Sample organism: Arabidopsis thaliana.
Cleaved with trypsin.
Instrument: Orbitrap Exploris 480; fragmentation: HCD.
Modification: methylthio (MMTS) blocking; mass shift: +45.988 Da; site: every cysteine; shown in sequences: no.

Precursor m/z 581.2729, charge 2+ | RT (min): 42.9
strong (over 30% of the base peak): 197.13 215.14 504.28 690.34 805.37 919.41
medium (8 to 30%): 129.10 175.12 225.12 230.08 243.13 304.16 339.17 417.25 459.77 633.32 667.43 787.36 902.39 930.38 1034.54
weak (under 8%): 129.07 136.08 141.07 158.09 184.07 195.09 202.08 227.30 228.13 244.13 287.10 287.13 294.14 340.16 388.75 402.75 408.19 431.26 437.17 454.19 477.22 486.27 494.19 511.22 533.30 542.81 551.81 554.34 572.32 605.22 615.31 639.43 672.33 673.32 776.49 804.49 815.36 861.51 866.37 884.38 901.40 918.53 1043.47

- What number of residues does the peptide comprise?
  10 amino acid residues.

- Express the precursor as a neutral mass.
  It comes to 1160.531 Da, via (m/z − 1.00728) × 2.

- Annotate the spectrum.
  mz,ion
175.12,y1
304.16,y2
417.25,y3
504.28,y4
633.32,y5
690.34,y6
805.37,y7
919.41,y8
243.13,b2
158.09,y1-NH3
287.13,y2-NH3
486.27,y4-H2O
615.31,y5-H2O
672.33,y6-H2O
673.32,y6-NH3
787.36,y7-H2O
901.40,y8-H2O
902.39,y8-NH3
225.12,b2-H2O
339.17,b3-H2O
454.19,b4-H2O
511.22,b5-H2O
215.14,a2
202.08,int ND-CO
228.13,int LN
230.08,int ND
287.10,int NDG

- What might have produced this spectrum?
  #1 ELNDGESLER (very high, 99%)

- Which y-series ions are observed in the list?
  y1, y2, y3, y4, y5, y6, y7 and y8.

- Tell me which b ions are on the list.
  b2.

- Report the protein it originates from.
  Protein CHROMATIN REMODELING 4 (CHR4, F4KBP5), residues 294 to 303 (other genes whose proteins hold it: 3).

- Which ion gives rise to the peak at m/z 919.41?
  The peak at m/z 919.41 comes from y8, that is, the last 8 residues (NDGESLER), charge 1+.